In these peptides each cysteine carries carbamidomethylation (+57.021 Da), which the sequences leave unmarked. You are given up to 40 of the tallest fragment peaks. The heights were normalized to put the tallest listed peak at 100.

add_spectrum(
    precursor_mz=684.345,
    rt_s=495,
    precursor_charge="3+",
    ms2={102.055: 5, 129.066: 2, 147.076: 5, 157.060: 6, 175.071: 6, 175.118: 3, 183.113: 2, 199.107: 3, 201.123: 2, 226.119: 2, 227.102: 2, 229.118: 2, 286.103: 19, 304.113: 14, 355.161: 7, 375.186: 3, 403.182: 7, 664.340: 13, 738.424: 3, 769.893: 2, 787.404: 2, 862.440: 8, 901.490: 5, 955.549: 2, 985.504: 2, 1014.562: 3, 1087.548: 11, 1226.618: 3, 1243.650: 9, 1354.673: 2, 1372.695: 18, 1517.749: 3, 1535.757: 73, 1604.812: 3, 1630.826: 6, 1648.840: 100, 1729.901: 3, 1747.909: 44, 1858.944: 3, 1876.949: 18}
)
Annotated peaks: {"y14+": 1648.840, "y13+": 1535.757, "y15+": 1747.909, "b3-H2O+": 286.103, "y12+": 1372.695, "y16+": 1876.949, "b3+": 304.113, "y6+": 664.340, "y10+": 1087.548, "y11+": 1243.650, "y8+": 862.440, "b4+": 403.182, "y14-H2O+": 1630.826, "b2-H2O+": 157.060, "b2+": 175.071, "imm(E)": 102.055, "a2+": 147.076, "y13-H2O+": 1517.749, "y1+": 175.118, "int(PT)": 199.107, "y16-H2O+": 1858.944, "y15-H2O+": 1729.901, "a4+": 375.186, "y11-NH3+": 1226.618, "int(PQ)": 226.119, "int(EV-CO)": 201.123, "int(EV)": 229.118, "y12-H2O+": 1354.673}
Interpretation: SSEVLYERPQPTPAFSSR
Match probability: 0.99
Lower-ranked matches: none close
Modified residues: none | Theoretical neutral mass: 2050.0120 Da | Intensity explained: 91% | Bond coverage: 10 of 17

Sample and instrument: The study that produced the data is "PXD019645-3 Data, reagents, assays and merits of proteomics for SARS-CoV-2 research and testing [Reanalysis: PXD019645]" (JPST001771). Sample details: material: cells. Digestion protease: trypsin. Tandem mass spectra were obtained on Orbitrap Fusion Lumos.